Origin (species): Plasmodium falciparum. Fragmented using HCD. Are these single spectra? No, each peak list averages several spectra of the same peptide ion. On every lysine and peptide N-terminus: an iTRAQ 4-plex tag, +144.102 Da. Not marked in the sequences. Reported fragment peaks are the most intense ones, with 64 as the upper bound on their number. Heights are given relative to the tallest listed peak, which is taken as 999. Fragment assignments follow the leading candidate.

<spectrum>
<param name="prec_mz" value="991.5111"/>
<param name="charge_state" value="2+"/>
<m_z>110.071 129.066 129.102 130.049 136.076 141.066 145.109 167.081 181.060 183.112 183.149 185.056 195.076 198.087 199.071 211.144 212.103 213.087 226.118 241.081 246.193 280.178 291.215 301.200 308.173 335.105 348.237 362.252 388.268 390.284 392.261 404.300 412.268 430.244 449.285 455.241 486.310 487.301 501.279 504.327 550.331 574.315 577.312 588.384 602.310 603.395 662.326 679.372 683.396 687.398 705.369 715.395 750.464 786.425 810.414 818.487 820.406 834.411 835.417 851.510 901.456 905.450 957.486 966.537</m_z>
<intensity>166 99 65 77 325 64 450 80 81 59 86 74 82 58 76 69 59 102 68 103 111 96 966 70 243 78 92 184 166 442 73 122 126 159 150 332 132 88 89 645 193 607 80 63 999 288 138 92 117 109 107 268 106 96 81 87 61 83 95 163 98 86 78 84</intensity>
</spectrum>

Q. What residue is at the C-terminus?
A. Residue: lysine (K).

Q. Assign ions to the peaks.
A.
291.215  y1 +K
390.284  y2 +V
504.327  y3 +N
603.395  y4 +V
750.464  y5 +F
851.510  y6 +T
966.537  y7 +D
308.173  b1 +Y
455.241  b2 +F
602.310  b3 +F
715.395  b4 +I
786.425  b5 +A
901.456  b6 +D
486.310  y3-H2O
487.301  y3-NH3
280.178  a1
574.315  a3
687.398  a4
136.076  immonium Y
145.109  intact tag

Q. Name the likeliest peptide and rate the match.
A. {"YFFIADDDTFVNVK": "99%"}

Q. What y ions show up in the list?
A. y1, y2, y3, y4, y5, y6 and y7.